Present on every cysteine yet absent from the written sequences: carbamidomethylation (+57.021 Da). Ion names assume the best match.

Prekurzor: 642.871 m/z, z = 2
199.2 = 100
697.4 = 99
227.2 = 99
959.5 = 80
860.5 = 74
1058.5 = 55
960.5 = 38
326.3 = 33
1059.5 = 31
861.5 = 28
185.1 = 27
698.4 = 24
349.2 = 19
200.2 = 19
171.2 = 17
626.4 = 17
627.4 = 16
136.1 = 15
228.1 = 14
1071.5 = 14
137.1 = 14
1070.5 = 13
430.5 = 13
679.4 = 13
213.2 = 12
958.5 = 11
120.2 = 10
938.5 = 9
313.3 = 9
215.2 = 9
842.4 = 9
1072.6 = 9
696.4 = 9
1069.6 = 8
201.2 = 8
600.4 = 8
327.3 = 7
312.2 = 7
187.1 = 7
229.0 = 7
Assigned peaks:
  185.1 y1 +R(+10.01)
  313.3 y2 +Q
  600.4 y4 +WT
  697.4 y5 +P
  349.2 y5++
  860.5 y6 +Y
  959.5 y7 +V
  1058.5 y8 +V
  227.2 b2 +LL
  326.3 b3 +V
  679.4 y5-H2O
  842.4 y6-H2O
  199.2 a2
  136.1 immonium Y
  698.4 y5 iso1
  861.5 y6 iso1
  960.5 y7 iso1
  1059.5 y8 iso1
Top hit: LLVVYPWTQR(+10.01)
Reliability: confident
Mods: a heavy SILAC label on R10; Elemental formula: C56[13C]6H95N11[15N]4O14; Monoisotopic mass: 1283.7266 Da; Intensity explained: 75%; Backbone bonds with an ion: 7 of 9

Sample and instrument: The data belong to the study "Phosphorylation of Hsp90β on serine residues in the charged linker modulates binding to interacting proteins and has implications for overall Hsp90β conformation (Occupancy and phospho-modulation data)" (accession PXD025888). Origin (species): Homo sapiens. The experiment used Orbitrap Fusion as its mass spectrometer. Low-resolution MS/MS; allow 0.5 m/z on fragment masses.